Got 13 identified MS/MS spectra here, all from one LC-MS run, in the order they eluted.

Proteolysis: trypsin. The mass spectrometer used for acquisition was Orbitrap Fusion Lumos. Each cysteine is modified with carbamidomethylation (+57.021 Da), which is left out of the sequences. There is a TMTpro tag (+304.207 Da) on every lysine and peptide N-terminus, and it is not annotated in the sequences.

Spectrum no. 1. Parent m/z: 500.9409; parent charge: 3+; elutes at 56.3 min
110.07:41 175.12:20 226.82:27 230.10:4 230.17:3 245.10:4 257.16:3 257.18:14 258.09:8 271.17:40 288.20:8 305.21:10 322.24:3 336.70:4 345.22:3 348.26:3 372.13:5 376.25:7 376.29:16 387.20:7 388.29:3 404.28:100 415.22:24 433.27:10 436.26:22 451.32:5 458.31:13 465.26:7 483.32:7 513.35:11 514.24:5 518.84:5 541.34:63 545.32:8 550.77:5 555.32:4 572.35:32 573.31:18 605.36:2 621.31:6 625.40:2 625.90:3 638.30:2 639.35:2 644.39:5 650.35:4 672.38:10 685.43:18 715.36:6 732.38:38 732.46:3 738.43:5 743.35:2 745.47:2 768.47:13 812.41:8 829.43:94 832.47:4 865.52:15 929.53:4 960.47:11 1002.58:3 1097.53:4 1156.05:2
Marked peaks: {"Imm-H": 110.07, "y_1": 175.12, "internal-PC-28": 230.10, "internal-PC": 258.09, "b_2^2+": 271.17, "y_2": 288.20, "whole tag": 305.21, "b_3^2+": 336.70, "internal-PCN": 372.13, "a_1": 376.29, "b_1": 404.28, "y_7^2+": 415.22, "y_4": 458.31, "a_2": 513.35, "b_2": 541.34, "b_7^2+": 550.77, "y_5-17": 555.32, "y_5": 572.35, "a_3": 644.39, "b_3": 672.38, "y_6-17": 715.36, "y_6": 732.38, "y_7-17": 812.41, "y_7": 829.43, "y_8": 960.47, "y_9": 1097.53}
Possible peptides:
1) VHMPCNGILR, probability 0.99

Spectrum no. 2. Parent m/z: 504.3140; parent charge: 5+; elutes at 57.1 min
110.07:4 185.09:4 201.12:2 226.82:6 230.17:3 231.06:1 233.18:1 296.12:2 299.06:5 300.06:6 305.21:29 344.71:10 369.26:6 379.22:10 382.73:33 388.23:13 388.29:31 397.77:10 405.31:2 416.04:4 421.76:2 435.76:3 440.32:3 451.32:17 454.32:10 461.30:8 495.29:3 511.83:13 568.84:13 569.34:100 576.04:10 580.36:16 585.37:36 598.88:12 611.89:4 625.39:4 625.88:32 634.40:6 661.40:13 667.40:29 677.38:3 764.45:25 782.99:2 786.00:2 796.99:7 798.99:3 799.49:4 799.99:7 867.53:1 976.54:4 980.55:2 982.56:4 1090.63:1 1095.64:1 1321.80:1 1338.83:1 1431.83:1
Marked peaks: {"internal-PS": 185.09, "internal-DD": 231.06, "whole tag": 305.21, "b_1^2+": 369.26, "y_4^2+": 382.73, "b_2^2+": 397.77, "y_1": 451.32, "b_3^2+": 454.32, "b_4^2+": 511.83, "b_5^2+": 569.34, "y_2": 580.36, "b_8^3+": 585.37, "y_5^2+": 598.88, "b_6^2+": 625.88, "y_6^2+": 634.40, "b_7^2+": 661.40, "y_3": 667.40, "y_4": 764.45, "b_7": 1321.80}
Possible peptides:
1) KGLDDLAKPSEK, probability 0.99

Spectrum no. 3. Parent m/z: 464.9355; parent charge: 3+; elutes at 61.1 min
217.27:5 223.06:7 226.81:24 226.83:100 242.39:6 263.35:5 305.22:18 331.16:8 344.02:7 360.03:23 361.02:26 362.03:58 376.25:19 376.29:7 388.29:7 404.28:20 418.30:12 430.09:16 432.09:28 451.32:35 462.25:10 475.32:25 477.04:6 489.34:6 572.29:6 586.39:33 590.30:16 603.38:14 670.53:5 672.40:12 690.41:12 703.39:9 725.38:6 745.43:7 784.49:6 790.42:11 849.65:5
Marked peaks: {"whole tag": 305.22, "a_1": 376.29, "b_1": 404.28, "y_3": 462.25, "b_2": 475.32, "y_4-18": 572.29, "y_4": 590.30, "b_3": 603.38, "b_4-18": 672.40, "b_4": 690.41, "y_5": 703.39, "y_6": 790.42}
Possible peptides:
1) VAQSLQTWR, probability 0.99

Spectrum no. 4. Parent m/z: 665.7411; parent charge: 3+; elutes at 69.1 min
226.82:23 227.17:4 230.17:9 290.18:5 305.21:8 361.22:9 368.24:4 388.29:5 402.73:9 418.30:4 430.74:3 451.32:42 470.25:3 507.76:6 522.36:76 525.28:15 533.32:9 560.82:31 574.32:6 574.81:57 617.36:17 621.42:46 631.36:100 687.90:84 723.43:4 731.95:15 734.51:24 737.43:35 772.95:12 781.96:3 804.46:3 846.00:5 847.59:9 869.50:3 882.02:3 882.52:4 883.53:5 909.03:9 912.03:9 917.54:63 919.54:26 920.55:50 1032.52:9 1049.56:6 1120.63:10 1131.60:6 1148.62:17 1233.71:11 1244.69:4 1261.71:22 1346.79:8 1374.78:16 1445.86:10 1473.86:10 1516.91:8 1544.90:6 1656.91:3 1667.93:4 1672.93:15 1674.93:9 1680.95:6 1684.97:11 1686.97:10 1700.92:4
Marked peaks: {"internal-LL": 227.17, "whole tag": 305.21, "b_4^2+": 402.73, "b_1": 418.30, "y_1": 451.32, "y_2": 522.36, "b_7^2+": 525.28, "b_2": 533.32, "b_8^2+": 574.81, "y_3": 621.42, "b_9^2+": 631.36, "b_10^2+": 687.90, "y_11-17^2+": 723.43, "y_11^2+": 731.95, "y_4": 734.51, "b_11^2+": 737.43, "b_12^2+": 772.95, "b_4": 804.46, "y_5": 847.59, "b_7-17": 1032.52, "b_7": 1049.56, "a_8": 1120.63, "b_8-17": 1131.60, "b_8": 1148.62, "a_9": 1233.71, "b_9-17": 1244.69, "b_9": 1261.71, "a_10": 1346.79, "b_10": 1374.78, "y_11-17": 1445.86, "b_11": 1473.86, "b_12": 1544.90}
Possible peptides:
1) LDRDTSGVLLVAK, probability 0.99

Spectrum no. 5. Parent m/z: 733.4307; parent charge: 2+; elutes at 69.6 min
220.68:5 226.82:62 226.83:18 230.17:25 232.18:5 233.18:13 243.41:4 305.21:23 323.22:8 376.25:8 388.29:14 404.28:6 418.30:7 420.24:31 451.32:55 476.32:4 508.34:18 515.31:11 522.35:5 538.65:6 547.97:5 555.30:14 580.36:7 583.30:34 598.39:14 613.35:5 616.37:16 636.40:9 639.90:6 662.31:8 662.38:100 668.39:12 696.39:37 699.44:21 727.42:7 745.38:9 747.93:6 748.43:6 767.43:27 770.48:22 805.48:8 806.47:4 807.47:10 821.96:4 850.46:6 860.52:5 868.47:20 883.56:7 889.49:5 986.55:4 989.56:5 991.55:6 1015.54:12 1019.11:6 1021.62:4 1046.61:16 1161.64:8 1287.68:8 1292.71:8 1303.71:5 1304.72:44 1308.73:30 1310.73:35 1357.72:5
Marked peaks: {"whole tag": 305.21, "b_1": 420.24, "y_1": 451.32, "a_2": 555.30, "b_2": 583.30, "y_2": 598.39, "a_3": 668.39, "b_3": 696.39, "y_3": 699.44, "b_4": 767.43, "y_4": 770.48, "b_5-18": 850.46, "b_5": 868.47, "y_5": 883.56, "b_6": 1015.54}
Possible peptides:
1) DYIATFK, probability 0.99

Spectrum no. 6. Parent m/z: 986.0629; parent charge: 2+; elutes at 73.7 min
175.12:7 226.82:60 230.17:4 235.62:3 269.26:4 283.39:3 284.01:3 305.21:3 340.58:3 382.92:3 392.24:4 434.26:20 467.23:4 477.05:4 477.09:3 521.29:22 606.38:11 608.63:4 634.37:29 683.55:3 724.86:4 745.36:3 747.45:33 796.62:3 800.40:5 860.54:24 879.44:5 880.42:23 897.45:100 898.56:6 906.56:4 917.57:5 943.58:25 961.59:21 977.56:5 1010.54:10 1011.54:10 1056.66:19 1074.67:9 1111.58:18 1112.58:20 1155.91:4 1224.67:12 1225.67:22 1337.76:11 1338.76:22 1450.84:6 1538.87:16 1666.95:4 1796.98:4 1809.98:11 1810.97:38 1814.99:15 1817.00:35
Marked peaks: {"y_1": 175.12, "whole tag": 305.21, "b_1": 434.26, "b_2": 521.29, "a_3": 606.38, "b_3": 634.37, "b_4": 747.45, "y_8": 800.40, "b_5": 860.54, "y_9-18": 879.44, "y_9-17": 880.42, "y_9": 897.45, "b_6-18": 943.58, "b_6": 961.59, "parent-17^2+": 977.56, "y_10": 1010.54, "y_10 isotope": 1011.54, "b_7-18": 1056.66, "b_7": 1074.67, "y_11": 1111.58, "y_11 isotope": 1112.58, "y_12": 1224.67, "y_13": 1337.76, "y_14": 1450.84, "b_15": 1796.98}
Possible peptides:
1) ESILLTIPPGSQAGQR, probability 0.99

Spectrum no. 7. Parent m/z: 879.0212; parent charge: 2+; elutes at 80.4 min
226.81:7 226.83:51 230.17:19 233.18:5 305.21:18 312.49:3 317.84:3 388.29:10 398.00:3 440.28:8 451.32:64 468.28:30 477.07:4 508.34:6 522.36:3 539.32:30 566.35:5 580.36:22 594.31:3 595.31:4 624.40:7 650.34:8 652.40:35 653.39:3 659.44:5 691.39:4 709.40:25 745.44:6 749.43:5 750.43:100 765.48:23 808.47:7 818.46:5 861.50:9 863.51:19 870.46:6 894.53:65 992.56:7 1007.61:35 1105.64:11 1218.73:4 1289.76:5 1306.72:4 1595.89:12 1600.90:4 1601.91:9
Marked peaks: {"whole tag": 305.21, "a_1": 440.28, "y_1": 451.32, "b_1": 468.28, "b_2": 539.32, "y_2": 566.35, "a_3": 624.40, "b_3": 652.40, "y_4": 750.43, "b_4": 765.48, "y_5": 863.51, "b_5": 894.53, "y_6": 992.56, "b_6": 1007.61, "y_7": 1105.64, "y_8": 1218.73, "y_9": 1289.76, "b_9": 1306.72}
Possible peptides:
1) YALLEIPSDK, probability 0.99

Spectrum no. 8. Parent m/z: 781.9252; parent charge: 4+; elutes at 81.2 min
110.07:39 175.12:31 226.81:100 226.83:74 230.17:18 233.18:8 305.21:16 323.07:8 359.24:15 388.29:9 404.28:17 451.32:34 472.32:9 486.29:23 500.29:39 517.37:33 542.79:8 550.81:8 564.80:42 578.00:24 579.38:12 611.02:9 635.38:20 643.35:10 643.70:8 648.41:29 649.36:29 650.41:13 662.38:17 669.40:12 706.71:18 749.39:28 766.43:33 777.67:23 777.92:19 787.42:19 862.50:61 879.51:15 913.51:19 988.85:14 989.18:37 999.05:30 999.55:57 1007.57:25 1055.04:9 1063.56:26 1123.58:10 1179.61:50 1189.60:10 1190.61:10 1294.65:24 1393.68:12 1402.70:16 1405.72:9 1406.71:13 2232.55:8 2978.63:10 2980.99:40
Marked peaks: {"Imm-H": 110.07, "y_1": 175.12, "whole tag": 305.21, "y_3": 359.24, "b_1": 404.28, "y_4": 472.32, "b_6^2+": 500.29, "b_2": 517.37, "b_7^2+": 564.80, "b_10^3+": 578.00, "b_11^3+": 611.02, "y_5": 635.38, "b_3": 648.41, "b_12^3+": 649.36, "b_14^3+": 706.71, "b_15^3+": 749.39, "y_6": 766.43, "parent-17^4+": 777.67, "parent-17^4+ isotope": 777.92, "b_5": 862.50, "y_7": 879.51, "y_13^2+": 913.51, "y_15^2+": 999.05, "b_6": 999.55, "y_8": 1007.57, "y_16-17^2+": 1055.04, "y_16^2+": 1063.56, "b_15^2+": 1123.58, "y_10": 1179.61, "y_18^2+": 1189.60, "y_11": 1294.65}
Possible peptides:
1) VIMVDHEGNKVDGDQIMYIIAR, probability 0.99

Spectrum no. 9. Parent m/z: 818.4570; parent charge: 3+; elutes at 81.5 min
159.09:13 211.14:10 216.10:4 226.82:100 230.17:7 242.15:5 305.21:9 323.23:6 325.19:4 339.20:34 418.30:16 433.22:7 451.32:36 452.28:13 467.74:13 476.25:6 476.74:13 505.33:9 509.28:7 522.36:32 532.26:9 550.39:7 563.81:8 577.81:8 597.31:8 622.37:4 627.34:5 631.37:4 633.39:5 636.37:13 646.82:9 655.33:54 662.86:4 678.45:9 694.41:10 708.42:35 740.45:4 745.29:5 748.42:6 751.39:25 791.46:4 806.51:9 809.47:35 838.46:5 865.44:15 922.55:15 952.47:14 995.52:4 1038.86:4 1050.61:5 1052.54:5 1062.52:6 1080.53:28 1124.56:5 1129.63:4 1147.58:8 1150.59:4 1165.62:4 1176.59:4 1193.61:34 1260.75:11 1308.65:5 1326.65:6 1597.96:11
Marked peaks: {"internal-LP": 211.14, "internal-SQ": 216.10, "internal-QL": 242.15, "whole tag": 305.21, "internal-QLP": 339.20, "b_1": 418.30, "y_1": 451.32, "internal-QLPL": 452.28, "b_2": 505.33, "y_2": 522.36, "y_9-17^2+": 622.37, "y_3-18": 633.39, "b_3": 636.37, "y_4": 708.42, "b_4": 751.39, "y_5-18": 791.46, "y_5": 809.47, "b_5": 865.44, "y_6": 922.55, "b_6": 952.47, "y_7": 1050.61, "a_7": 1052.54, "b_7-18": 1062.52, "b_7": 1080.53, "a_8": 1165.62, "b_8-17": 1176.59, "b_8": 1193.61, "y_9": 1260.75}
Possible peptides:
1) LSMDNSQLPLQLTGEAK, probability 0.99
Probable second peptide in the scan: FELWDETTWHQQVK (3+, m/z 819.10): y_2 550.39, y_3 678.45, b_3 694.41, y_4 806.51, b_5 995.52, b_6 1124.56, b_8 1326.65

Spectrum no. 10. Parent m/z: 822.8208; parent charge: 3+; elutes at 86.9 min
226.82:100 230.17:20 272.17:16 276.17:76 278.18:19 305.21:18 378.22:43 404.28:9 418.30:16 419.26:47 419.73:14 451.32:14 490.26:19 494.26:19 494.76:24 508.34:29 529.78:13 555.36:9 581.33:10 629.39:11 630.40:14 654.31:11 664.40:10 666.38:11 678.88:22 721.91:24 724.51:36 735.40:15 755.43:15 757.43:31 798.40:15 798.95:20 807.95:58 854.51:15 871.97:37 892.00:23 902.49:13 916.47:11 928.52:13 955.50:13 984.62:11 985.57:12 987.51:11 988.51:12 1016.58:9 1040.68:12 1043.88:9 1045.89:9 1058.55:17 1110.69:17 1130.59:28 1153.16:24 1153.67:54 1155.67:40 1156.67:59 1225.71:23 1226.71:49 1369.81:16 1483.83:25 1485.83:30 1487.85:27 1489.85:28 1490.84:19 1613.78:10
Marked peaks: {"y_2": 272.17, "whole tag": 305.21, "b_2": 581.33, "b_6^2+": 678.88, "y_6": 724.51, "b_10^2+": 871.97, "b_11^2+": 928.52, "y_10": 1110.69, "y_11": 1225.71}
Possible peptides:
1) FEVEKDTIGDIIILPR, probability 0.90
Probable second peptide in the scan: VFDSYAAAWADLNNDGK (3+, m/z 822.42): y_1 451.32, y_2 508.34, b_3 666.38, b_5 916.47, b_6 987.51, b_7 1058.55

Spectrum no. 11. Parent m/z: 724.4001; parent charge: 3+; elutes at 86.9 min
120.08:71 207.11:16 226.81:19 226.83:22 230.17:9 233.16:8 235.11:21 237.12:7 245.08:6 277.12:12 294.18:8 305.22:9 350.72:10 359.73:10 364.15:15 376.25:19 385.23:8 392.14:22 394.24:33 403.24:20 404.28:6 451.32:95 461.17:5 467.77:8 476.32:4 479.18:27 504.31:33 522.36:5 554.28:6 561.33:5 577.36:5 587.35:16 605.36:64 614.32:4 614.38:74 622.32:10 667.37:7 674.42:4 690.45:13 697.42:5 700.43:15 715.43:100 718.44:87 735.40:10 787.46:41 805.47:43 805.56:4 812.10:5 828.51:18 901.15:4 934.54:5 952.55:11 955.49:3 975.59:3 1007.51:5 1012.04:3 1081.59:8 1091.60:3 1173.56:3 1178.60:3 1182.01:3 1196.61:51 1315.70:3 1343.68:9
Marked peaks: {"Imm-F": 120.08, "internal-SF-28": 207.11, "internal-SF": 235.11, "internal-ED": 245.08, "internal-FE": 277.12, "whole tag": 305.22, "internal-SFE": 364.15, "b_1": 376.25, "internal-FED": 392.14, "y_1": 451.32, "a_2": 476.32, "internal-SFED": 479.18, "b_2": 504.31, "a_3": 577.36, "b_3-18": 587.35, "b_3": 605.36, "y_2": 614.38, "a_4": 690.45, "y_3-18": 697.42, "b_4-18": 700.43, "y_3": 715.43, "b_4": 718.44, "b_5-18": 787.46, "b_5": 805.47, "y_4": 828.51, "b_6-18": 934.54, "b_6": 952.55, "y_5": 975.59, "b_7": 1081.59, "b_8-18": 1178.60, "b_8": 1196.61, "b_9": 1343.68}
Possible peptides:
1) AQTISFEDFITYK, probability 0.99

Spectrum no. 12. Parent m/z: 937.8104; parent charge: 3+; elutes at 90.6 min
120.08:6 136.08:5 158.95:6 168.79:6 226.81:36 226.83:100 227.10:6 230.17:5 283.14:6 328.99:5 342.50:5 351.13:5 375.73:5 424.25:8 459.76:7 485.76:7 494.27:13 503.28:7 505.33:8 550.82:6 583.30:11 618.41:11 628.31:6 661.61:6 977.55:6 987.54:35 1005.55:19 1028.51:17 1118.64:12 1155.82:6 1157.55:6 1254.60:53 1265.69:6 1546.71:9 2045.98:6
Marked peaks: {"Imm-F": 120.08, "Imm-Y": 136.08, "internal-EP": 227.10, "b_2": 505.33, "y_5": 583.30, "b_3": 618.41, "b_7-18": 987.54, "b_7": 1005.55, "y_10": 1028.51, "b_8": 1118.64, "y_11": 1157.55, "y_12": 1254.60, "y_14": 1546.71}
Possible peptides:
1) LSLNDASLFYEPESSSALGFGFR, probability 0.90

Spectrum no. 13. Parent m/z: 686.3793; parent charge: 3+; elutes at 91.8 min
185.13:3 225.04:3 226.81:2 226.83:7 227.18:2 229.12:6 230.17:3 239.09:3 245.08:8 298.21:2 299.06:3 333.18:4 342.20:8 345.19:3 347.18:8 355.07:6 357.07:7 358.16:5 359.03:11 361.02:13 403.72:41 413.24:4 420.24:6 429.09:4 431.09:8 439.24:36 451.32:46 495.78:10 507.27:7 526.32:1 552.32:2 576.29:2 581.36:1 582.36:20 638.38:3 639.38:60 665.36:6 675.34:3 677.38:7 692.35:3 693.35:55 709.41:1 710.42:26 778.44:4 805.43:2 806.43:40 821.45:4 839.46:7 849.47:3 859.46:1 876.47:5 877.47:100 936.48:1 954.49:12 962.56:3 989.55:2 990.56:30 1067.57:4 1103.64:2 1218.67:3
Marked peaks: {"internal-LA": 185.13, "internal-LL": 227.18, "internal-LD": 229.12, "internal-DE": 245.08, "internal-LAL": 298.21, "internal-LLD": 342.20, "internal-LDE": 358.16, "internal-ALLD": 413.24, "b_1": 420.24, "y_1": 451.32, "b_2": 507.27, "y_2": 582.36, "y_3": 639.38, "a_3": 665.36, "b_3-18": 675.34, "b_3": 693.35, "y_4": 710.42, "a_4": 778.44, "b_4": 806.43, "y_5-18": 821.45, "y_5": 839.46, "a_5": 849.47, "b_5-18": 859.46, "b_5": 877.47, "y_6-18": 936.48, "y_6": 954.49, "a_6": 962.56, "b_6": 990.56, "y_7": 1067.57, "b_7": 1103.64, "b_8": 1218.67}
Possible peptides:
1) DSWLALLDEAGMK, probability 0.99